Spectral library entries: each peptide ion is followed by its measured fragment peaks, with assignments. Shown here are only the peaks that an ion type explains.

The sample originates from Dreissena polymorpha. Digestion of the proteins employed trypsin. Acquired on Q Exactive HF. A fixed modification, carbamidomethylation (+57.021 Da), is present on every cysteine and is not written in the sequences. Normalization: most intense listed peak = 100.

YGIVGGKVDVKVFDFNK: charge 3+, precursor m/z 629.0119
    130.087/26 "y1-NH3"
    136.076/100 "immonium Y"
    147.112/44 "y1"
    221.092/46 "b2"
    243.144/17 "y2-H2O"
    244.130/19 "y2-NH3"
    261.158/16 "y2"
    334.176/32 "b3"
    342.212/30 "internal-VGGK"
    726.894/16 "y13++"
    776.426/14 "y14++"
    897.478/18 "y7"
    1111.574/31 "y9"
    1210.641/30 "y10"
Confidence: very strong, 99%

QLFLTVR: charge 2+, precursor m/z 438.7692
    72.081/12 "immonium V"
    84.045/4 "immonium Q-NH3"
    86.097/100 "immonium L/I"
    120.081/90 "immonium F"
    173.129/7 "internal-TV-CO"
    175.119/31 "y1"
    201.123/9 "internal-TV"
    214.155/16 "a2"
    224.139/16 "b2-H2O"
    225.122/5 "b2-NH3"
    233.165/8 "internal-LF-CO"
    242.150/10 "b2"
    261.160/3 "internal-LF"
    274.187/7 "y2"
    375.235/34 "y3"
    429.762/15 "parent-H2O++"
    488.320/33 "y4"
    635.387/59 "y5"
Confidence: very strong, 98%